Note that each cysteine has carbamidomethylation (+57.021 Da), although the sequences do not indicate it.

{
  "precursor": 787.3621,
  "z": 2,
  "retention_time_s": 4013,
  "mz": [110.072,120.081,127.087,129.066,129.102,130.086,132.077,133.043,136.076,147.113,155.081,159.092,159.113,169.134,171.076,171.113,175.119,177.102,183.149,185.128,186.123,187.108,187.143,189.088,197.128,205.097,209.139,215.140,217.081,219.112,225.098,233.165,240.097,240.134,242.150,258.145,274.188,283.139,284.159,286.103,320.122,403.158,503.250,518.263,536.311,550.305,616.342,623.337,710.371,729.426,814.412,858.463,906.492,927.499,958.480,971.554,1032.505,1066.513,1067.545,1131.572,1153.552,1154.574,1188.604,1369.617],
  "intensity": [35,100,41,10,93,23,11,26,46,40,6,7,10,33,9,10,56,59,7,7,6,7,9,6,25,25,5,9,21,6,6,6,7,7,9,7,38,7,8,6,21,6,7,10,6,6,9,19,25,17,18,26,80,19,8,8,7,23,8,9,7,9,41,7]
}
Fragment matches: imm(F) at 120.081, y1-H2O at 129.102, y8 at 906.492, a2 at 177.102, y1 at 147.113, imm(C(cam)) at 133.043, b2 at 205.097, y6 at 710.371, y9 at 1066.513, y1-NH3 at 130.086, b3 at 320.122, y5 at 623.337, PVSSF internal at 518.263, PVS internal at 284.159, y10 at 1153.552, y2-H2O at 258.145, y12 at 1369.617, y4 at 536.311, b4-H2O at 403.158
Top candidate: GFDTSCPVSSFIEK
Confidence: firm, 99%
PTMs: only the fixed ones
Bonds covered: 9 of 13
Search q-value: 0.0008
From protein: Oxaloacetate tautomerase FAHD1, mitochondrial (DPMN_168173, A0A9D4IWZ7)
Location: 119-132
Neutral mass: 1572.710 Da

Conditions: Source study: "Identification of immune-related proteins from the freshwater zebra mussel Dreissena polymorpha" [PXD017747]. The sample material stems from Dreissena polymorpha. The peptides come from proteins digested with trypsin. The mass spectrometer used for acquisition was Q Exactive HF.